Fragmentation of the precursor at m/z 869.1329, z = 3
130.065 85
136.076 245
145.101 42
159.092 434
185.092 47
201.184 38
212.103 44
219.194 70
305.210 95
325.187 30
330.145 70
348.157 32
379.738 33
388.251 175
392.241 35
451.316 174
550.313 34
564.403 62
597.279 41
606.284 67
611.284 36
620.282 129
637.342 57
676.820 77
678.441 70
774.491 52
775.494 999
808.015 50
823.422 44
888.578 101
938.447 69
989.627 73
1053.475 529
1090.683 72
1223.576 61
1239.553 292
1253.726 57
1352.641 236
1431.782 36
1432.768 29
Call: [iTRAQ8plex]-SGTSWDDWLYTTLPNLK[iTRAQ8plex]
Confidence: 0.99
PTMs: an iTRAQ 8-plex tag on the N-terminus and an iTRAQ 8-plex tag on K17
Calculated mass: 2604.3685 Da
Matched intensity: 80%
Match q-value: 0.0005
Protein: Flavodoxin-like domain-containing protein (PTTT1_LOCUS35102, A0A8J9X989)
Location: 99-115
Species: Phaeodactylum tricornutum
Residues the ladder does not order: G2-T3
Ions assigned:
- imm. Y, 136.076
- imm. W, 159.092
- internal PN, 212.103
- whole tag, 305.210
- internal LPN, 325.187
- y4-NH3^2, 379.738
- y4^2, 388.251
- b1, 392.241
- y1, 451.316
- b3, 550.313
- y2, 564.403
- b4, 637.342
- y3, 678.441
- y4, 775.494
- b5, 823.422
- y5, 888.578
- b6, 938.447
- y6, 989.627
- b7, 1053.475
- y7, 1090.683
- b8, 1239.553
- y8, 1253.726
- b9, 1352.641

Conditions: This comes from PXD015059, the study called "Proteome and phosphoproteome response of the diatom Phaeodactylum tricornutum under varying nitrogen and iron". The sample was sourced from Phaeodactylum tricornutum. Recorded for this sample: material: cells. Enzyme used for proteolysis: trypsin. Analysis was carried out on LTQ Orbitrap Velos.